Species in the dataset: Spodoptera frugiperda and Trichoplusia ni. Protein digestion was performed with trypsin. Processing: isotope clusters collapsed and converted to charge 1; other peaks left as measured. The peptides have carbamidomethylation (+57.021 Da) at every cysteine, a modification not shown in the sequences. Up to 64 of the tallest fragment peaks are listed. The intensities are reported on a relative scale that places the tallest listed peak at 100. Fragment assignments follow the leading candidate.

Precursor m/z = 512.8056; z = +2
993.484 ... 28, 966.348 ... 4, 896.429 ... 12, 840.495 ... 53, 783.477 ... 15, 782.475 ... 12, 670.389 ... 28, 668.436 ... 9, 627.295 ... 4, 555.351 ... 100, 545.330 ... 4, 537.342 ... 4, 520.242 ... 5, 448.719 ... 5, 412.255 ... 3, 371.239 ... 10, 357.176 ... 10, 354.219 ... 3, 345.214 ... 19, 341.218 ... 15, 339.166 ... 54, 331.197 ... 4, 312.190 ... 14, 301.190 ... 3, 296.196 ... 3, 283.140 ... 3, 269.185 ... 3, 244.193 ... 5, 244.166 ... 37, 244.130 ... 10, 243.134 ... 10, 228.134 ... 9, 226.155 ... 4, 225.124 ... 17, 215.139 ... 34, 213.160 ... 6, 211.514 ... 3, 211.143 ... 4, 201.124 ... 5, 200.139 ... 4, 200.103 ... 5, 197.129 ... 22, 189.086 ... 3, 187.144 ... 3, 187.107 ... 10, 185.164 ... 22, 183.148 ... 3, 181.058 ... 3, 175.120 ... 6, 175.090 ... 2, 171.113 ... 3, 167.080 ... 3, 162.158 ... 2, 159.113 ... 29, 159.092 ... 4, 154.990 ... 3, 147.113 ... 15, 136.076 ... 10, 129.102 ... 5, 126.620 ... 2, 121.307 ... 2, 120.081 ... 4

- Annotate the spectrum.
  129.102 -> y1-H2O | 147.113 -> y1 | 183.148 -> internal LP-CO | 200.139 -> internal LN-CO | 211.143 -> internal LP | 215.139 -> a2 | 225.124 -> b2-H2O | 226.155 -> y2-H2O | 228.134 -> internal LN | 243.134 -> b2 | 244.166 -> y2 | 312.190 -> internal PIT | 339.166 -> b3-H2O | 341.218 -> internal LNL | 345.214 -> y3 | 357.176 -> b3 | 537.342 -> y5-H2O | 555.351 -> y5 | 668.436 -> y6 | 782.475 -> y7

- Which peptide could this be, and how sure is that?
  ELNLPITPK
Est. probability: 0.99